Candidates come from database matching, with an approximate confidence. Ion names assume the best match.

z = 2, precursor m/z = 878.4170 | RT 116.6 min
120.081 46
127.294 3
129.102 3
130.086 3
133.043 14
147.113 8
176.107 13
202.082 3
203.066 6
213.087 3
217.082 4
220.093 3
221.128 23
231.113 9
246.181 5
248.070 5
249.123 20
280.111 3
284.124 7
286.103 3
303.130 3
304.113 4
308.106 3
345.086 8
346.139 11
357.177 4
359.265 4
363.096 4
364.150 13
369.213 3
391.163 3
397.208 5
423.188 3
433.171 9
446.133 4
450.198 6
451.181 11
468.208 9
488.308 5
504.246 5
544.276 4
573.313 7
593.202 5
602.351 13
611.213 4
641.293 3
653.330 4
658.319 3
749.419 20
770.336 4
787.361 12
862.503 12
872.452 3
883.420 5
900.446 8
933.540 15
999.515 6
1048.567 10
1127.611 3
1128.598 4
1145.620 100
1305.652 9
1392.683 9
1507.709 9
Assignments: y(1) +K at 147.113, y(2) +V at 246.181, y(3) +L at 359.265, y(4) +E at 488.308, y(5) +N at 602.351, y(6) +F at 749.419, y(7) +L at 862.503, y(8) +A at 933.540, y(9) +D at 1048.567, y(10) +P at 1145.620, y(10)(2+) at 573.313, y(11) +C(cam) at 1305.652, y(11)(2+) at 653.330, y(12) +S at 1392.683, y(13) +D at 1507.709, b(2) +FT at 249.123, b(3) +D at 364.150, b(4) +S at 451.181, b(5) +C(cam) at 611.213, y(1)-18 at 129.102, y(1)-17 at 130.086, y(10)-18 at 1127.611, y(10)-17 at 1128.598, b(2)-18 at 231.113, b(3)-18 at 346.139, b(4)-18 at 433.171, b(5)-18 at 593.202, a(2) at 221.128, a(4) at 423.188, internal DS at 203.066, internal PD at 213.087, internal TD at 217.082, internal SC(cam) at 248.070, internal PDA at 284.124, internal TDS-18 at 286.103, internal TDS at 304.113, internal DSC(cam)-18 at 345.086, internal NEL at 357.177, internal DSC(cam) at 363.096, internal FNE at 391.163, internal PDAL at 397.208, internal LFNE at 504.246, internal PDALF at 544.276, internal PDALFN at 658.319, imm. F at 120.081, imm. C(cam) at 133.043
Suggested sequence: FTDSC(cam)PDALFNELVK (firm)
Modifications: carbamidomethylation on C5
Calculated monoisotopic mass: 1754.8185 Da
Mass error: +0.5 ppm
Cleavages seen: 13 of 14
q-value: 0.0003
Protein: Syntaxin-binding protein 1 (STXBP1, P61763)
Species: Bos taurus
Measured neutral mass: 1754.819 Da
Stretches of unproven order: F1-T2

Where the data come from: The biological source of the sample is Bos taurus. Limited proteolysis coupled to mass spectrometry (LiP-MS) was used to map structural changes in the rod cyclic nucleotide-gated channel when it binds calmodulin, directly in native bovine rod outer segment membranes. Membrane suspensions were incubated with increasing amounts of calmodulin (0-3 ug) and briefly digested with proteinase K (LiP), or mock-treated with water as trypsin-only controls, in quadruplicates. Digestion enzyme: trypsin. Spectra from Orbitrap Exploris 480, fragmentation method HCD.